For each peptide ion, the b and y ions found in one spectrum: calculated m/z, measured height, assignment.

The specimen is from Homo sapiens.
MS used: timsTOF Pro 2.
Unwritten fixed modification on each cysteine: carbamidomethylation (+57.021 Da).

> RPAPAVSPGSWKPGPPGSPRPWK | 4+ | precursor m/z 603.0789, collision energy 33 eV
MZ 296.682, i 43, annotation b6++
MZ 325.198, i 17, annotation b3
MZ 340.198, i 29, annotation b7++
MZ 342.203, i 36, annotation y5++
MZ 462.756, i 65, annotation y8++
MZ 493.288, i 100, annotation b5
MZ 511.283, i 43, annotation y9++
MZ 539.793, i 45, annotation y10++
MZ 553.791, i 57, annotation b11++
MZ 588.320, i 61, annotation y11++
MZ 592.357, i 50, annotation b6
MZ 652.367, i 68, annotation y12++
MZ 679.389, i 65, annotation b7
MZ 683.399, i 35, annotation y5
MZ 694.875, i 13, annotation b14++
MZ 770.431, i 34, annotation y6
MZ 776.441, i 33, annotation b8
MZ 788.923, i 43, annotation y14++
MZ 791.928, i 12, annotation b16++
MZ 817.434, i 36, annotation y15++
MZ 827.452, i 50, annotation y7
MZ 833.463, i 39, annotation b9
MZ 865.960, i 26, annotation y16++
MZ 909.476, i 55, annotation y17++
MZ 924.505, i 15, annotation y8
MZ 1021.558, i 31, annotation y9
MZ 1078.574, i 24, annotation y21++
MZ 1078.579, i 38, annotation y10
MZ 1106.574, i 19, annotation b11
MZ 1175.632, i 28, annotation y11
MZ 1303.727, i 14, annotation y12

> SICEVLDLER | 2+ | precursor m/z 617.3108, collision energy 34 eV
MZ 490.197, i 70, annotation b4
MZ 532.273, i 60, annotation y4
MZ 589.265, i 44, annotation b5
MZ 645.357, i 41, annotation y5
MZ 702.349, i 21, annotation b6
MZ 744.425, i 100, annotation y6
MZ 873.468, i 39, annotation y7
MZ 1033.498, i 10, annotation y8

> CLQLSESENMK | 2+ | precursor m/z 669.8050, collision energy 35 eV
MZ 402.181, i 53, annotation b3
MZ 515.265, i 27, annotation b4
MZ 521.239, i 54, annotation y4
MZ 608.271, i 38, annotation y5
MZ 731.339, i 28, annotation b6
MZ 737.313, i 55, annotation y6
MZ 824.345, i 38, annotation y7
MZ 937.430, i 100, annotation y8
MZ 947.414, i 21, annotation b8
MZ 1065.488, i 23, annotation y9

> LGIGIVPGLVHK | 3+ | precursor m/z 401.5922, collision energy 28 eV
MZ 454.302, i 88, annotation b5
MZ 496.324, i 45, annotation y4
MZ 553.346, i 100, annotation y5
MZ 650.398, i 78, annotation y6
MZ 919.572, i 36, annotation y9